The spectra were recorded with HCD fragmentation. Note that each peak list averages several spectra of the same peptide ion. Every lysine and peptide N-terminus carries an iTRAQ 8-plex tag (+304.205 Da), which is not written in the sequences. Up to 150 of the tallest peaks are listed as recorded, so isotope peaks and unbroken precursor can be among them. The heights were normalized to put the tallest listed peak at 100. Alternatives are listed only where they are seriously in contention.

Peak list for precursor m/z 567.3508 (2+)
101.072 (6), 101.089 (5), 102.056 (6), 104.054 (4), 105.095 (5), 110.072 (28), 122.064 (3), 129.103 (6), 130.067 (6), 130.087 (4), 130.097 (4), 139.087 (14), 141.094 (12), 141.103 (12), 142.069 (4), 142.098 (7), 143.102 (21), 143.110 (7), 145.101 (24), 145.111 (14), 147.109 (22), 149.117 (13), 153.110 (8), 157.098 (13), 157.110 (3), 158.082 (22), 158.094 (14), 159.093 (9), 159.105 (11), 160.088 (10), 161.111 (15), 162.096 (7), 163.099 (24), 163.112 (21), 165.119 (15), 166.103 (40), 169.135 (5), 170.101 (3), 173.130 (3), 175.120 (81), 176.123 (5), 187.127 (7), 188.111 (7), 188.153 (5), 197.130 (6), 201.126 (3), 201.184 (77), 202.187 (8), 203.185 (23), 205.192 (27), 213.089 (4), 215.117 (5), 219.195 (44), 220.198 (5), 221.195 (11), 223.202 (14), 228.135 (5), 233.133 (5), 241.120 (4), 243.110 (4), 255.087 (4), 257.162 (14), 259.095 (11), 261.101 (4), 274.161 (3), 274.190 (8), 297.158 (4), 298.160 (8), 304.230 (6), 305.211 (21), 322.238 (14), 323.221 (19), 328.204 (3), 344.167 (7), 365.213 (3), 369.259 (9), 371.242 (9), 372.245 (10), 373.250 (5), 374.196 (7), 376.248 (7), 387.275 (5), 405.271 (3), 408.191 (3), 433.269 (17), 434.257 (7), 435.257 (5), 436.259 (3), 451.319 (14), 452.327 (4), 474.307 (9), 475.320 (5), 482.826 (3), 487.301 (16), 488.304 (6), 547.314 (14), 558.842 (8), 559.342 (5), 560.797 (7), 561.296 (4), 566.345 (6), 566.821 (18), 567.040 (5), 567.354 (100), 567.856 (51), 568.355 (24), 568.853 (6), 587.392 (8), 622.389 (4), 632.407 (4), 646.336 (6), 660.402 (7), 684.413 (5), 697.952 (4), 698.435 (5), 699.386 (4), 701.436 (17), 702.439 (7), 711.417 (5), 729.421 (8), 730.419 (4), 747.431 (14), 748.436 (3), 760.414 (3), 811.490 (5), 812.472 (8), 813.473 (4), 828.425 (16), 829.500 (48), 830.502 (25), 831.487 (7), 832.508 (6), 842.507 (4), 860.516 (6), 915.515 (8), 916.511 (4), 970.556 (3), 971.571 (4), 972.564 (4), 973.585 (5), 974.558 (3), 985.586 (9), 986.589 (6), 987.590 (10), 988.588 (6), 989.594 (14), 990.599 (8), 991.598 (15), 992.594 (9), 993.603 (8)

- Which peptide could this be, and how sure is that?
  QNLSIVR - 0.99

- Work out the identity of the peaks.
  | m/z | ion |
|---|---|
| 175.12 | y1 |
| 274.19 | y2 |
| 387.28 | y3 |
| 474.31 | y4 |
| 587.39 | y5 |
| 701.44 | y6 |
| 433.27 | b1 |
| 547.31 | b2 |
| 660.40 | b3 |
| 747.43 | b4 |
| 860.52 | b5 |
| 157.11 | y1-H2O |
| 158.09 | y1-NH3 |
| 257.16 | y2-NH3 |
| 369.26 | y3-H2O |
| 684.41 | y6-NH3 |
| 729.42 | b4-H2O |
| 842.51 | b5-H2O |
| 632.41 | a3 |
| 558.84 | precursor-NH3^2 |
| 567.35 | precursor^2 |
| 101.07 | immonium Q |
| 305.21 | tag ion |
| 176.12 | y1 13C |
| 559.34 | precursor-NH3^2 13C |
| 567.86 | precursor^2 13C |
| 568.36 | precursor^2 13C2 |
| 568.85 | precursor^2 13C3 |
| 702.44 | y6 13C |
| 730.42 | b4-H2O 13C |
| 748.44 | b4 13C |